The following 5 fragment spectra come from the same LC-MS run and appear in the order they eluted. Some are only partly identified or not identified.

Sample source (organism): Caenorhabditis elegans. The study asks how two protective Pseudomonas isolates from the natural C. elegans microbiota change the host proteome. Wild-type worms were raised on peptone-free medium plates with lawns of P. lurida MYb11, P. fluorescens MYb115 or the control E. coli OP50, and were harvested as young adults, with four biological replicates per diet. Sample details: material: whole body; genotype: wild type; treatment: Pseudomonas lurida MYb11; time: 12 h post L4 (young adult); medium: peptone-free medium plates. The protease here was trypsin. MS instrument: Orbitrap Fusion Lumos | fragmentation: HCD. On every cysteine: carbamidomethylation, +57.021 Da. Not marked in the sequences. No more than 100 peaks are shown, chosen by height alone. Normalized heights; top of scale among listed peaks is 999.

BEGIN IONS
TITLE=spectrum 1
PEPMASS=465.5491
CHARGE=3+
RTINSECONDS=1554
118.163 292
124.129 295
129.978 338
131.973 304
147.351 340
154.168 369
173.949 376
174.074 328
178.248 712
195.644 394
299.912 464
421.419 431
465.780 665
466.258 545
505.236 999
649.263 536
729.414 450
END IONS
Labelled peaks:
mz,ion
505.24,y4
649.26,b5
Top hit: SREEM(+15.99)LQDQSR
Confidence: weak

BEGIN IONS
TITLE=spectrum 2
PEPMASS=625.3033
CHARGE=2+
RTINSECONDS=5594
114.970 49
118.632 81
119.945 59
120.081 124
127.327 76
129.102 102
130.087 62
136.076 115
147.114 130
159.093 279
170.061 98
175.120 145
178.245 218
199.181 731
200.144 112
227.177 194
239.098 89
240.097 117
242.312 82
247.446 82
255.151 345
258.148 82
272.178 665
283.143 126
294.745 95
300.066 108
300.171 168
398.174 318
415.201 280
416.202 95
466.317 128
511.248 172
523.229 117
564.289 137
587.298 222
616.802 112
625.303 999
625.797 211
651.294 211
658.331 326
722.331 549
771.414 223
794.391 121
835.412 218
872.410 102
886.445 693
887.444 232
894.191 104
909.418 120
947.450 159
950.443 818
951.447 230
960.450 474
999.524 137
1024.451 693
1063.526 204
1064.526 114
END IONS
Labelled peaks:
mz,ion
175.12,y1 +R
523.23,y4 +SNM(+15.99)
651.29,y5 +Q
722.33,y6 +A
835.41,y7 +I
950.44,y8 +D
1063.53,y9 +L
300.17,b2 +WL
415.20,b3 +D
587.30,y5-CH4SO
658.33,y6-CH4SO
771.41,y7-CH4SO
886.45,y8-CH4SO
999.52,y9-CH4SO
272.18,a2
159.09,imm(W)
416.20,b3 iso1
887.44,y8-CH4SO iso1
951.45,y8 iso1
1064.53,y9 iso1
Top hit: WLDIAQSNM(+15.99)R
Confidence: very strong
Theoretical neutral mass: 1248.5921 Da; Error: -0.0 ppm; Explained intensity: 45%; Source protein: Inositol monophosphatase ttx-7 (ttx-7, Q19420)

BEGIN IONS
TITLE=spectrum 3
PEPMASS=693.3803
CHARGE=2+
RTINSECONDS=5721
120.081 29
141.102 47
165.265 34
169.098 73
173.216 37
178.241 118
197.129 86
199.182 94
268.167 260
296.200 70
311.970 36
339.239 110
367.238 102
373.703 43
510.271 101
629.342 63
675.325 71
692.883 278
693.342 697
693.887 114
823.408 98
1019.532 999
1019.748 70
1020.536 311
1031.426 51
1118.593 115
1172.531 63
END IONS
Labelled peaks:
mz,ion
823.41,y8
1019.53,y10 +PV
510.27,y10²⁺
1118.59,y11 +V
169.10,b2 +AP
268.17,b3 +V
367.24,b4 +V
141.10,a2
339.24,a4
197.13,int(PV)
296.20,int(PVV)
120.08,imm(F)
1020.54,y10 iso1
Top hit: APVVPVTGGFQTGR
Confidence: strong
Theoretical neutral mass: 1384.7463 Da; Error: -0.2 ppm; Explained intensity: 58%; Source protein: Nematode cuticle collagen N-terminal domain-containing protein (col-58, P91274)

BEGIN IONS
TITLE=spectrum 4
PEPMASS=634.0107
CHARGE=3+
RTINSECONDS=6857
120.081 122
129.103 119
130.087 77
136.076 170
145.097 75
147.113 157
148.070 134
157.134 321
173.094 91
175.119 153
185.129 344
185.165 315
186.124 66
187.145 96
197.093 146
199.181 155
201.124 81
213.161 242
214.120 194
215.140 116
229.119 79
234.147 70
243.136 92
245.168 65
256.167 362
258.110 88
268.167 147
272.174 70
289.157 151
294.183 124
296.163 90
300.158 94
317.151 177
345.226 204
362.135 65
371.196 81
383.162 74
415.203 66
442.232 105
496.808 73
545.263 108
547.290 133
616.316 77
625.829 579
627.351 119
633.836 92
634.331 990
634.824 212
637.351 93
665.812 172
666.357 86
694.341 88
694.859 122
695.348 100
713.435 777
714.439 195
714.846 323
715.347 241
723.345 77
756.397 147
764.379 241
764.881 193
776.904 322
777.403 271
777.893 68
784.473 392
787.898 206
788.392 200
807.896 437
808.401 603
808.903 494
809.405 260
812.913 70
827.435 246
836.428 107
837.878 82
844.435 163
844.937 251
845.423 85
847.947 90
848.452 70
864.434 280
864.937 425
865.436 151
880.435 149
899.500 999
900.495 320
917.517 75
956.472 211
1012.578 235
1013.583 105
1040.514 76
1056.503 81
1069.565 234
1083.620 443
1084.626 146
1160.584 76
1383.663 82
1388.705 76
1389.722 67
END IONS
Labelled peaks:
mz,ion
147.11,y1 +K
917.52,y8
1160.58,y10 +NE
637.35,y11²⁺ +I
1388.71,y12 +D
694.86,y12²⁺
787.90,y13²⁺ +W
844.44,y14²⁺ +L
213.16,b2 +LV
627.35,b5 +LWD
129.10,y1-H2O
130.09,y1-NH3
899.50,y8-H2O
185.17,a2
788.39,y13²⁺ iso1
844.94,y14²⁺ iso1
900.50,y8-H2O iso1
Top hit: LVLWDINEQGNKETLK
Confidence: strong
Theoretical neutral mass: 1899.0102 Da; Error: +0.0 ppm; Explained intensity: 19%; Source protein: Protein dhs-3 (dhs-3, A5JYX5)

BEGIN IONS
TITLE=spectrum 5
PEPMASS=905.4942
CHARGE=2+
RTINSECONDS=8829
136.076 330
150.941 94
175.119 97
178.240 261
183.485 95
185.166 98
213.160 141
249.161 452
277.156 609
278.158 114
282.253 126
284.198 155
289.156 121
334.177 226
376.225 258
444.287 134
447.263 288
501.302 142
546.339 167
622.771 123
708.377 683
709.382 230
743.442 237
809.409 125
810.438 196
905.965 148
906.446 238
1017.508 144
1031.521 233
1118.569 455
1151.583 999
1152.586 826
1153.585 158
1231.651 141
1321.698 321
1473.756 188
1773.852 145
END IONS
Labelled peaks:
mz,ion
708.38,y6
1151.58,y11
1321.70,y13 +GL
277.16,b2 +YL
376.23,b3 +V
546.34,b5 +LG
249.16,a2
185.17,int(LV-CO)
213.16,int(LV)
284.20,int(LGL)
136.08,imm(Y)
278.16,b2 iso1
709.38,y6 iso1
1152.59,y11 iso1
1153.59,y11 iso2
Top hit: YLVLGLPTGSTPLGMYK
Confidence: strong
Theoretical neutral mass: 1808.9746 Da; Error: -0.4 ppm; Explained intensity: 58%; Source protein: Glucosamine-6-phosphate deaminase (T03F6.3, Q9XVJ2)
Probably mixed in: KQSGM(+15.99)IDAALVLNQLTCNGVLEGIR, charge 3, m/z 906.14; its peaks: y1 175.12, y7 743.44, b10 1031.52, y10 1118.57, y11 1231.65, y13 1473.76